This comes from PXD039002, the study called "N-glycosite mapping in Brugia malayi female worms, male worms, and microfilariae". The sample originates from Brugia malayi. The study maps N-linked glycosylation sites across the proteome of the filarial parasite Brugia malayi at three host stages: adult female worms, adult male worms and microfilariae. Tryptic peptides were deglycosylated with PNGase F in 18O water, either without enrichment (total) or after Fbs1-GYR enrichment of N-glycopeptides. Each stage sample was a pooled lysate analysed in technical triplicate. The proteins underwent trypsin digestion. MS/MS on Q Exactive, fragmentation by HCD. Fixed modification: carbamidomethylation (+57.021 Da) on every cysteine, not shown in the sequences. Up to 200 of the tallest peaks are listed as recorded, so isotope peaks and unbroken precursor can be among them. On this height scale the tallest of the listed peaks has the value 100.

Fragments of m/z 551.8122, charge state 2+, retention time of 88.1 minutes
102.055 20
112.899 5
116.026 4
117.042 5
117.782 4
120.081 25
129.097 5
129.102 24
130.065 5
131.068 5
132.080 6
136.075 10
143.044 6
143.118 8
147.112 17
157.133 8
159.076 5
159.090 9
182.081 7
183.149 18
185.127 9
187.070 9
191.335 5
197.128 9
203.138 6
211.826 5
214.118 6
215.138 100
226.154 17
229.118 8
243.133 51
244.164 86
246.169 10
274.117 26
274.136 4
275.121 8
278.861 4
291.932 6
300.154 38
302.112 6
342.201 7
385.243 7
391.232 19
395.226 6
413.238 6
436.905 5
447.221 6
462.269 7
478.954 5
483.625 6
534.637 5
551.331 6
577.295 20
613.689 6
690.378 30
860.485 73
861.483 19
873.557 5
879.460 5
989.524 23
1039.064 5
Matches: {"LEGLLDAFPK": 0.99}
PTMs: none | Molecular formula: C52H83N11O15 | Precursor error: +2.6 ppm | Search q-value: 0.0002 | Source protein: Coatomer subunit delta (bma-copd-1, A0A0K0J4R9) | Residues the ladder does not order: none
Matched peaks: y1 +K = 147.112, y2 +P = 244.164, y3 +F = 391.232, y4 +A = 462.269, y5 +D = 577.295, y6 +L = 690.378, y8 +GL = 860.485, y9 +E = 989.524, b2 +LE = 243.133, b3 +G = 300.154, b4 +L = 413.238, y1-H2O = 129.102, y2-H2O = 226.154, b4-H2O = 395.226, a2 = 215.138, a4 = 385.243, internal-EG-CO = 159.076, internal-EG = 187.070, internal-LD = 229.118, internal-LLD = 342.201, internal-LDAF = 447.221, E immonium = 102.055, F immonium = 120.081, y8 isotope = 861.483